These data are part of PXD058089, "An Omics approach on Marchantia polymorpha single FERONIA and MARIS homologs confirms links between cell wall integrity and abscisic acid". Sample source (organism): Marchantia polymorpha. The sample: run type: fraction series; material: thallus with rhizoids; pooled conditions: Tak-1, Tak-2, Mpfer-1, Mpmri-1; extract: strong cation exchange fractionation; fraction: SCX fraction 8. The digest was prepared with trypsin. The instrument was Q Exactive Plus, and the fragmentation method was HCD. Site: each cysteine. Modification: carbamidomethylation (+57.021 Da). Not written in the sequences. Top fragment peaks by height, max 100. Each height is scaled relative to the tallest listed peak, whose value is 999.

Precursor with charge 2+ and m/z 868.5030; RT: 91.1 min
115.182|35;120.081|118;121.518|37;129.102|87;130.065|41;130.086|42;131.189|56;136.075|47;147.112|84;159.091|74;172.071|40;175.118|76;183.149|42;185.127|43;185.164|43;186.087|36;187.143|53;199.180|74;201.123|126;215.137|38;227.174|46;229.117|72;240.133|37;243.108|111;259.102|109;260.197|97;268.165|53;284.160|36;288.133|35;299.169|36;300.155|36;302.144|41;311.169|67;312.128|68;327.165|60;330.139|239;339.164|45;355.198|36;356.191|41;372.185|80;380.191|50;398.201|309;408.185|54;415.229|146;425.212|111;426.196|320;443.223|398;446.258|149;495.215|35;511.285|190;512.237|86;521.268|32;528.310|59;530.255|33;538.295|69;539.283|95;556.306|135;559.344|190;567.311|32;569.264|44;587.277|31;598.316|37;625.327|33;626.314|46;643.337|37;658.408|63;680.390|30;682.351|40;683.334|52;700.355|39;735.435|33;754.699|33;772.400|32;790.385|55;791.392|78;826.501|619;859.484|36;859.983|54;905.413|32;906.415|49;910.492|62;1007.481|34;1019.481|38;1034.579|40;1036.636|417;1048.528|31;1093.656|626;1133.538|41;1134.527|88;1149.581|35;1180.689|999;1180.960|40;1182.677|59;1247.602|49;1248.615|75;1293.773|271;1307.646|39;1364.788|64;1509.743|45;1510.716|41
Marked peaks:
mz,ion
147.112,y1 +K
260.197,y2 +L
446.258,y4 +GE
559.344,y5 +L
658.408,y6 +V
826.501,y8 +PA
1036.636,y10 +PI
1093.656,y11 +G
1180.689,y12 +S
1293.773,y13 +L
201.123,b2 +LS
372.185,b4 +GN
443.223,b5 +A
556.306,b6 +L
643.337,b7 +S
700.355,b8 +G
910.492,b10 +PI
129.102,y1-H2O
130.086,y1-NH3
240.133,b3-H2O
425.212,b5-H2O
426.196,b5-NH3
538.295,b6-H2O
539.283,b6-NH3
625.327,b7-H2O
626.314,b7-NH3
682.351,b8-H2O
683.334,b8-NH3
415.229,a5
528.310,a6
859.484,parent-H2O^2
859.983,parent-NH3^2
172.071,internal-GN
185.127,internal-AL
186.087,internal-NA
243.108,internal-GNA
259.102,internal-SGN
268.165,internal-GPI
299.169,internal-NAL
300.155,internal-LGE
330.139,internal-SGNA
355.198,internal-LSGP
356.191,internal-GNAL
567.311,internal-PAVLGE
Best match: LSGNALSGPIPAVLGELK
Estimated confidence: 99%
Formula: C78H134N20O24
Matched intensity: 67%
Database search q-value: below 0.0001
Protein: Leucine-rich repeat-containing N-terminal plant-type domain-containing protein (AXG93_3235s1060, A0A176WNX8)
Position in protein: 247-264
Organism: Marchantia polymorpha
Observed mass: 1734.991 Da
Stretches of unproven order: L1-S2, G3-N4, P9-I10, P11-A12, G15-E16